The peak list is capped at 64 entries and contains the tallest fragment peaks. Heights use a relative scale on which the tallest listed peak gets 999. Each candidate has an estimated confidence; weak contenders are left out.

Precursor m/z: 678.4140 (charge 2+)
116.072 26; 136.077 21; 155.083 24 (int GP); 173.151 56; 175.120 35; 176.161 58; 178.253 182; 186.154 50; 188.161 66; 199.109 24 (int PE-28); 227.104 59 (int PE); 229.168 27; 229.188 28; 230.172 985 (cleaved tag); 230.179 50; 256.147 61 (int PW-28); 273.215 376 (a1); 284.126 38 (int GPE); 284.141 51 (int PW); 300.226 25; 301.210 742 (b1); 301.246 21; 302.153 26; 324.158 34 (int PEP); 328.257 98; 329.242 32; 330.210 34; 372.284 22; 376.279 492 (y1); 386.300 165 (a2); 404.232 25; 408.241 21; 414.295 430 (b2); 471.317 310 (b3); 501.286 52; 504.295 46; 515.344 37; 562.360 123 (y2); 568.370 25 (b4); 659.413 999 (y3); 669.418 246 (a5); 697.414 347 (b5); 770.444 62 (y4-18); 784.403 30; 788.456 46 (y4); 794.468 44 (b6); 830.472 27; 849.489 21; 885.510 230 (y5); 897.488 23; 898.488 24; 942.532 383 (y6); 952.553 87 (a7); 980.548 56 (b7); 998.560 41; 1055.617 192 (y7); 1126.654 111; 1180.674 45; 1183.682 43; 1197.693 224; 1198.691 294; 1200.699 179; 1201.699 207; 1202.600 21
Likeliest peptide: [+229.1629]-ALGPEPWK[+229.1629] [very high, 99%]
Elemental formula: C59[13C]8H104N12[15N]2O15; Precursor error: +8.8 ppm; Share of listed intensity explained: 74%; Source protein: Glycine--tRNA ligase alpha subunit (glyQ, B8FUJ1); Measured neutral mass: 1354.813 Da

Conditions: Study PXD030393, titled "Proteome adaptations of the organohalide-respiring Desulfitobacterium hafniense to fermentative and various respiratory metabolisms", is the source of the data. organism=Desulfitobacterium hafniense DCB-2. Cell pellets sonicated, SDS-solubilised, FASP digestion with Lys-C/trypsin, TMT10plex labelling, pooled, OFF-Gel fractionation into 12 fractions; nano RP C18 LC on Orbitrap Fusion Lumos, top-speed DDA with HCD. Recorded for this sample: strain: DCB-2; material: cells; extract: OFF-Gel peptide fraction; fraction: 06. The protease used was trypsin. The mass spectrometer used was Orbitrap Fusion Lumos, with HCD as the fragmentation method.